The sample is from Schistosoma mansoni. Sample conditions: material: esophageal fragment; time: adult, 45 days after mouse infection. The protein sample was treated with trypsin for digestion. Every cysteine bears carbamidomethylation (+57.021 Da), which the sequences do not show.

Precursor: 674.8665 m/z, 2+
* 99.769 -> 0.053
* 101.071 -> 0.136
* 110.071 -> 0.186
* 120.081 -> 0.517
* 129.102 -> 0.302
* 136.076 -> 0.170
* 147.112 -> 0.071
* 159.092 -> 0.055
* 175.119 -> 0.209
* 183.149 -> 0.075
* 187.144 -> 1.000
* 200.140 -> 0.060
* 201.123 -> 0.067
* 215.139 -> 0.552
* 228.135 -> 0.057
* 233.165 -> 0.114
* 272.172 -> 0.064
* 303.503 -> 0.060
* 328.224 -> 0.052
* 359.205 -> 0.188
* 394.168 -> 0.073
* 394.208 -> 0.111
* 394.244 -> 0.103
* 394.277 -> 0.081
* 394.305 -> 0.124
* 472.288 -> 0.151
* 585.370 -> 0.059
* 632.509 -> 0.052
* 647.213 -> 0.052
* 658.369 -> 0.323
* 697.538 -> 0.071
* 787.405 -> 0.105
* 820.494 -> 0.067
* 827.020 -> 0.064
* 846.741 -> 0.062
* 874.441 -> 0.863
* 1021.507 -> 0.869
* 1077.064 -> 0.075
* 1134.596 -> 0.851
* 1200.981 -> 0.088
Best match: TILFSEWISPR (confidence 99%)
Matched intensity: 73% | Cleavages seen: 9 of 10 | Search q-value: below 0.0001 | Measured neutral mass: 1347.718 Da | Order not shown by the fragments: T1-I2
Interpreted peaks:
* 99.769 -> 0.053 [unknown]
* 101.071 -> 0.136 [unknown]
* 110.071 -> 0.186 [unknown]
* 120.081 -> 0.517 [F immonium]
* 129.102 -> 0.302 [unknown]
* 136.076 -> 0.170 [unknown]
* 147.112 -> 0.071 [unknown]
* 159.092 -> 0.055 [W immonium]
* 175.119 -> 0.209 [y1]
* 183.149 -> 0.075 [unknown]
* 187.144 -> 1.000 [a2]
* 200.140 -> 0.060 [unknown]
* 201.123 -> 0.067 [internal IS]
* 215.139 -> 0.552 [b2]
* 228.135 -> 0.057 [unknown]
* 233.165 -> 0.114 [unknown]
* 272.172 -> 0.064 [y2]
* 303.503 -> 0.060 [unknown]
* 328.224 -> 0.052 [b3]
* 359.205 -> 0.188 [y3]
* 394.168 -> 0.073 [unknown]
* 394.208 -> 0.111 [y6²⁺]
* 394.244 -> 0.103 [unknown]
* 394.277 -> 0.081 [unknown]
* 394.305 -> 0.124 [unknown]
* 472.288 -> 0.151 [y4]
* 585.370 -> 0.059 [unknown]
* 632.509 -> 0.052 [unknown]
* 647.213 -> 0.052 [unknown]
* 658.369 -> 0.323 [y5]
* 697.538 -> 0.071 [unknown]
* 787.405 -> 0.105 [y6]
* 820.494 -> 0.067 [unknown]
* 827.020 -> 0.064 [unknown]
* 846.741 -> 0.062 [unknown]
* 874.441 -> 0.863 [y7]
* 1021.507 -> 0.869 [y8]
* 1077.064 -> 0.075 [unknown]
* 1134.596 -> 0.851 [y9]
* 1200.981 -> 0.088 [unknown]